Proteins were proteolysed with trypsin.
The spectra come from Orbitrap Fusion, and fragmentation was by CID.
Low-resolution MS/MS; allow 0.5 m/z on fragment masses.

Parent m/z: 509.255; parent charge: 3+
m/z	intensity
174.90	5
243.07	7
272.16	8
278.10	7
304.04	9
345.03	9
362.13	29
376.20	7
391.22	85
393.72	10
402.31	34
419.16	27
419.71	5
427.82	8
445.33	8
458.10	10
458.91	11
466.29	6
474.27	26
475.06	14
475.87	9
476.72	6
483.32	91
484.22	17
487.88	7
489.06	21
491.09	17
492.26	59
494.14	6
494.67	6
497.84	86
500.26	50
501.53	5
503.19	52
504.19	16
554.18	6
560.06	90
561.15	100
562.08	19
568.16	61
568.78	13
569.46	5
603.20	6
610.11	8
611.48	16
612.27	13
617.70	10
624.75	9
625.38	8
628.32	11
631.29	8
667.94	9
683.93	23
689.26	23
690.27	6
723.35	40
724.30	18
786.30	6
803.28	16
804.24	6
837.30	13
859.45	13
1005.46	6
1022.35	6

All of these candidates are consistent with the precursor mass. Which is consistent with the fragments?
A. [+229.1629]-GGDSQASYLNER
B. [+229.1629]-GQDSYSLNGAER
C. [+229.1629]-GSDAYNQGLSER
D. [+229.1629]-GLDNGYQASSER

Option C, [+229.1629]-GSDAYNQGLSER. Matched fragment ions of the b and y series: 5 for A, 3 for B, 15 for C and 3 for D.

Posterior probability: 0.99
Identified fragments:
174.90	y1
304.04	y2
345.03	y6 2+
391.22	y3
402.31	y7 2+
419.16	b6 2+
474.27	b7-H2O 2+
483.32	b7 2+
489.06	b3
503.19	prec-H2O 3+
560.06	b4
561.15	y5
562.08	y5 isotope
568.16	b9 2+
689.26	y6
690.27	y6 isotope
723.35	b5
724.30	b5 isotope
786.30	y7-NH3
803.28	y7
804.24	y7 isotope
837.30	b6
1022.35	b8